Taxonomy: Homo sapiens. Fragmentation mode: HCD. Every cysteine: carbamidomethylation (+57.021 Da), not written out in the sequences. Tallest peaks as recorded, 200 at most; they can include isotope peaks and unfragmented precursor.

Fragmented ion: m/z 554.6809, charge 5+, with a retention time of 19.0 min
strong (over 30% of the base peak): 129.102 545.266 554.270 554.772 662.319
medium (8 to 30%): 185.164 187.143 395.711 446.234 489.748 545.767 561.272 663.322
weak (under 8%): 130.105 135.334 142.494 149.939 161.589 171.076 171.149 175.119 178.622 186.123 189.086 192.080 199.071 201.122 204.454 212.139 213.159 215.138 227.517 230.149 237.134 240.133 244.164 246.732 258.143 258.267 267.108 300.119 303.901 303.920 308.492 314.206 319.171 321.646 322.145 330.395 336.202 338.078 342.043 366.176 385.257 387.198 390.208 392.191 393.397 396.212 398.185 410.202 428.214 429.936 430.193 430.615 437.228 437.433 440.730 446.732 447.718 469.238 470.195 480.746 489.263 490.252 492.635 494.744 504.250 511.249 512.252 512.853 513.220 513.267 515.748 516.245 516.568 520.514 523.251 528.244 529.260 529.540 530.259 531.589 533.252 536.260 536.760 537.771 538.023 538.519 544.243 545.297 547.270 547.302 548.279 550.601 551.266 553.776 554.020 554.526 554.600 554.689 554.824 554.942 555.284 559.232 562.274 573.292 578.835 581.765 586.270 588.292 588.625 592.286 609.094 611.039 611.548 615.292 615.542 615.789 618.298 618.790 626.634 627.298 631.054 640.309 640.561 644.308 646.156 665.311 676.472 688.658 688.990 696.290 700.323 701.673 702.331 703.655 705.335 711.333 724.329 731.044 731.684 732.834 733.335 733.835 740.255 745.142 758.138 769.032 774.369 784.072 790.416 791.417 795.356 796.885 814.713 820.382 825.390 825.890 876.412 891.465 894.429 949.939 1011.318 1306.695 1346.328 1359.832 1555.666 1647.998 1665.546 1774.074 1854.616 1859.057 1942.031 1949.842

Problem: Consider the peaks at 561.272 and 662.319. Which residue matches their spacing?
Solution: For a gap of 101.047, the match is threonine (T), with residue mass 101.048.

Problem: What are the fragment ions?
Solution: 175.119 y1, 319.171 y3, 390.208 y4, 504.250 y5, 561.272 y6, 662.319 y7, 790.416 y8, 395.711 y8++, 891.465 y9, 446.234 y9++, 489.748 y10++, 618.790 y12++, 732.834 y15++, 796.885 y16++, 531.589 y16+++, 825.390 y17++, 550.601 y17+++, 588.292 y18+++, 626.634 y19+++, 688.658 y21+++, 774.369 y23+++, 512.252 y25^5, 213.159 b2, 544.243 y6-NH3, 644.308 y7-H2O, 387.198 y8-NH3++, 437.228 y9-H2O++, 480.746 y10-H2O++, 545.266 y11-H2O++, 724.329 y15-NH3++, 185.164 a2, 171.076 internal ST-H2O, 186.123 internal GK, 189.086 internal ST, 212.139 internal TK-H2O, 230.149 internal TK, 237.134 internal VH, 240.133 internal EK-H2O, 258.143 internal EK, 267.108 internal HE, 336.202 internal VVH, 366.176 internal VHE, 430.193 internal KADD, 396.212 y8++ 13C, 446.732 y9++ 13C, 490.252 y10++ 13C, 545.767 y11-H2O++ 13C, 562.274 y6 13C, 588.625 y18+++ 13C, 663.322 y7 13C, 688.990 y21+++ 13C, 733.335 y15++ 13C, 733.835 y15++ 13C2, 791.417 y8 13C, 825.890 y17++ 13C

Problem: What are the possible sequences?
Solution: LVVHEKADDLGKGGNEESTKTGNAGSR, 0.99